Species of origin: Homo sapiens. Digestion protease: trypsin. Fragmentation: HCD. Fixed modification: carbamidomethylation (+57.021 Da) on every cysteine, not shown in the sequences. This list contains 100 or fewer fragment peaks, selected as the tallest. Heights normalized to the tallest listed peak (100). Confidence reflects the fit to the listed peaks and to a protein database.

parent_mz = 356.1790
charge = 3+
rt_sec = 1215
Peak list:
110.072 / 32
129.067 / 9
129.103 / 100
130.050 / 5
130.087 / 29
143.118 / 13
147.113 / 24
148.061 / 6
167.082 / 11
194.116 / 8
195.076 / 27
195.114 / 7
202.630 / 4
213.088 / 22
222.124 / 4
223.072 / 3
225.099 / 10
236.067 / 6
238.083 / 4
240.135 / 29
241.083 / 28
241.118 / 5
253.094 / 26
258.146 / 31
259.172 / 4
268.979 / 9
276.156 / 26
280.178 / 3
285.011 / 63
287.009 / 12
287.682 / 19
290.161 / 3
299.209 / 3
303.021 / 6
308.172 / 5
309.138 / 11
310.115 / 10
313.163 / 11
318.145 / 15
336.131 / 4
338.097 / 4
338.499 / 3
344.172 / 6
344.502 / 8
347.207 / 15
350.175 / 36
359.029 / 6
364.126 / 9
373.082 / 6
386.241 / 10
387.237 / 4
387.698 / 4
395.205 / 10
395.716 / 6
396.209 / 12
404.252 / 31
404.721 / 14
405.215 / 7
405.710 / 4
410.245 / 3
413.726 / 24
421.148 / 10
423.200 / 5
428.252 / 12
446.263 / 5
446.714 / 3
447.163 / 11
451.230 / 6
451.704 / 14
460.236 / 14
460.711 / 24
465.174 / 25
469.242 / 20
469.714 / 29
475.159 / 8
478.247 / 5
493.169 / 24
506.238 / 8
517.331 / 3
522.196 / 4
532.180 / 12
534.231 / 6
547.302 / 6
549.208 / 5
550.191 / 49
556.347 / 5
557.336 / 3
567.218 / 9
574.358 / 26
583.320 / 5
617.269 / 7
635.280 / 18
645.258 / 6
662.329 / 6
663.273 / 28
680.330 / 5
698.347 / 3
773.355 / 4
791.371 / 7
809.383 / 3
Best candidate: (pyro)-QEDHGIKEK
Match confidence: 0.99
Next best: nothing close
Mods: cyclisation to pyroglutamate on the N-terminus | Matched intensity: 63% | Measured neutral mass: 1065.515 Da | Order not fixed by the main ion series: D3-H4
Interpreted peaks: Imm-H at 110.072, y1-H2O+ at 129.103, y1-NH3+ at 130.087, y1+ at 147.113, y3-NH3++ at 194.116, y3++ at 202.630, a2+ at 213.088, b2-H2O+ at 223.072, int(DH-CO) at 225.099, b4-H2O++ at 238.083, b2+ at 241.083, int(DH) at 253.094, y2-H2O+ at 258.146, y4++ at 259.172, y2+ at 276.156, y5++ at 287.682, int(GIK) at 299.209, int(HGI) at 308.172, int(DHG) at 310.115, b3-H2O+ at 338.097, y6-H2O++ at 347.207, parent-H2O+++ at 350.175, y3-H2O+ at 386.241, y3+ at 404.252, y7-H2O++ at 404.721, y7-NH3++ at 405.215, y7++ at 413.726, int(DHGI) at 423.200, int(GIKE) at 428.252, b8-H2O++ at 451.704, b8++ at 460.711, a4+ at 465.174, y8-H2O++ at 469.242, b4-H2O+ at 475.159, y8++ at 478.247, b4+ at 493.169, y4+ at 517.331, a5+ at 522.196, b5-H2O+ at 532.180, b5+ at 550.191, y5-H2O+ at 556.347, y5-NH3+ at 557.336, y5+ at 574.358, a6+ at 635.280, b6+ at 663.273, b7-H2O+ at 773.355, b7+ at 791.371